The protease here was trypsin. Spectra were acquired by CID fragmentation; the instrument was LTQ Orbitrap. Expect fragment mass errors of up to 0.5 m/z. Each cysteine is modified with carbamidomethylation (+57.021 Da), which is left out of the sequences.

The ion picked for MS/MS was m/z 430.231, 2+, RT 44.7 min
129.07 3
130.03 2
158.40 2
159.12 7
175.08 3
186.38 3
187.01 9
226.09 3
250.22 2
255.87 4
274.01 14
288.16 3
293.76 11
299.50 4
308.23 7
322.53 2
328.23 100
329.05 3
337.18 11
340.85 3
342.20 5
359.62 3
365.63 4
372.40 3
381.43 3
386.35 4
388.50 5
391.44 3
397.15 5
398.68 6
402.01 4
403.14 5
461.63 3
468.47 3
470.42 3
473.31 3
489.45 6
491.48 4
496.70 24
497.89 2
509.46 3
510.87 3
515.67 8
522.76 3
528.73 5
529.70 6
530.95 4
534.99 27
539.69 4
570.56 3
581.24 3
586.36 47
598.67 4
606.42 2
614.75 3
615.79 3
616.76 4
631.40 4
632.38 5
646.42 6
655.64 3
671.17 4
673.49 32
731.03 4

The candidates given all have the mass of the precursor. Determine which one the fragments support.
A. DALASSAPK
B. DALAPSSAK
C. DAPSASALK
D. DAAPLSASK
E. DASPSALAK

Which one? E, DASPSALAK. In terms of matched b and y ions, the counts are 7 for A, 6 for B, 6 for C, 5 for D and 10 for E.

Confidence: 0.99
Annotation: [(586.36, "y6"), (293.76, "y6++"), (673.49, "y7"), (337.18, "y7++"), (187.01, "b2"), (274.01, "b3"), (328.23, "y7-H2O++"), (159.12, "a2")]